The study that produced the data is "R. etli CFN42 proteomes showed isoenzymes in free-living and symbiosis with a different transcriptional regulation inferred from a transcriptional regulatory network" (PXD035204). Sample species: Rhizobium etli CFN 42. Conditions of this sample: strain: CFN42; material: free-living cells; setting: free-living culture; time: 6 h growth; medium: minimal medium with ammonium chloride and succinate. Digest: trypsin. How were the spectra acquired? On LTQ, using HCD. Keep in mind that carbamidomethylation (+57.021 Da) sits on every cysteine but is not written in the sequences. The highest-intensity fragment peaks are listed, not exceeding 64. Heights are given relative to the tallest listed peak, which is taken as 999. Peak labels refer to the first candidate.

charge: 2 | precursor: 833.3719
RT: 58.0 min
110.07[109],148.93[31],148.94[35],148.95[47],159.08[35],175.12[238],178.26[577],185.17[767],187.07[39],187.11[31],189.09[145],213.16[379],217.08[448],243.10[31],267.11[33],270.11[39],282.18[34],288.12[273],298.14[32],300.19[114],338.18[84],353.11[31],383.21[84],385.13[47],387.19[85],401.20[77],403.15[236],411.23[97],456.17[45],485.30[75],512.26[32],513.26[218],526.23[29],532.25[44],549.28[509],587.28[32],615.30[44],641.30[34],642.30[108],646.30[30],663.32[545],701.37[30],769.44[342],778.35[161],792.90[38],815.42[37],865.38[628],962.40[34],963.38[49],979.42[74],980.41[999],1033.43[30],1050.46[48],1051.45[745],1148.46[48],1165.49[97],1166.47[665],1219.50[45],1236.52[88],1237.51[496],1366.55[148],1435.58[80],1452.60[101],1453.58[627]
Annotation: 175.12 = y1; 338.18 = y2; 549.28 = y4; 663.32 = y5; 778.35 = y6; 865.38 = y7; 980.41 = y8; 1051.45 = y9; 526.23 = y9(2+); 1166.47 = y10; 1237.51 = y11; 1366.55 = y12; 1453.58 = y13; 213.16 = b2; 300.19 = b3; 615.30 = b6; 532.25 = y4-NH3; 962.40 = y8-H2O; 963.38 = y8-NH3; 1033.43 = y9-H2O; 1148.46 = y10-H2O; 1219.50 = y11-H2O; 1435.58 = y13-H2O; 282.18 = b3-H2O; 411.23 = b4-H2O; 185.17 = a2; 159.08 = int(AD-CO); 187.07 = int(AD); 187.11 = int(VS); 189.09 = int(SE-CO); 217.08 = int(SE); 270.11 = int(SEA-H2O); 288.12 = int(SEA); 387.19 = int(VSEA); 403.15 = int(SEAD)
Proposed peptide: LVSEADAN(+0.98)SDNPNYR
Probability: 99%
Mods: deamidation on N8; Formula: C68H104N20O29; Calculated mass: 1664.7278 Da; Mass error: +0.9 ppm; Explained intensity: 78%; Protein's organism: Rhizobium etli; Measured neutral mass: 1664.729 Da; Order not shown by the fragments: L1-V2, P12-N13